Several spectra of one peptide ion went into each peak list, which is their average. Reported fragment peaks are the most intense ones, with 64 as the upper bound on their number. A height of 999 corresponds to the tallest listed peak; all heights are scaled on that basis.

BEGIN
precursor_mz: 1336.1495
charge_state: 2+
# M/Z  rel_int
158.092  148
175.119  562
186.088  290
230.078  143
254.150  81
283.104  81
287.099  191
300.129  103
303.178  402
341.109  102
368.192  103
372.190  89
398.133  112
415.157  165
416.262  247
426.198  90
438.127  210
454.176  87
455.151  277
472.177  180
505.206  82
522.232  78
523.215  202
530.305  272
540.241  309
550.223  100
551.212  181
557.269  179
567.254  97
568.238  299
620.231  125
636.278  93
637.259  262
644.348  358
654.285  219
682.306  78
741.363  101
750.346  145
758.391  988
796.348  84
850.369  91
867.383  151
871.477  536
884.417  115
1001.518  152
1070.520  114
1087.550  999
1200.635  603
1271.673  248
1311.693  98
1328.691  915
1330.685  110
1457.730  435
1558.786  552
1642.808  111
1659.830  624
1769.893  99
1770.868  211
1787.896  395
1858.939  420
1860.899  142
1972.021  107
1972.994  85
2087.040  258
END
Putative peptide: NANDGIS(+27.99)LAQTTEGALSEINNNLQR
Match probability: 0.99
Chemical formula: C108H179N35O44
Theoretical neutral mass: 2670.2845 Da
Fragment assignments: 158.092 a2+, 175.119 y1+, 186.088 b2+, 230.078 int. ND, 283.104 b3-NH3+, 287.099 int. NDG, 300.129 b3+, 303.178 y2+, 398.133 b4-NH3+, 415.157 b4+, 416.262 y3+, 455.151 b5-NH3+, 472.177 b5+, 530.305 y4+, 567.254 b6-H2O+, 568.238 b6-NH3+, 644.348 y5+, 741.363 y6-NH3+, 758.391 y6+, 796.348 b8-NH3+, 867.383 b9-NH3+, 871.477 y7+, 884.417 b9+, 1070.520 y9-NH3+, 1087.550 y9+, 1200.635 y10+, 1271.673 y11+, 1328.691 y12+, 1457.730 y13+, 1558.786 y14+, 1642.808 y15-NH3+, 1659.830 y15+, 1769.893 y16-H2O+, 1770.868 y16-NH3+, 1787.896 y16+, 1858.939 y17+, 1972.021 y18+, 1972.994 y18+ isotope, 2087.040 y19+

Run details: Derived from Escherichia coli. MS2 fragmentation method: HCD.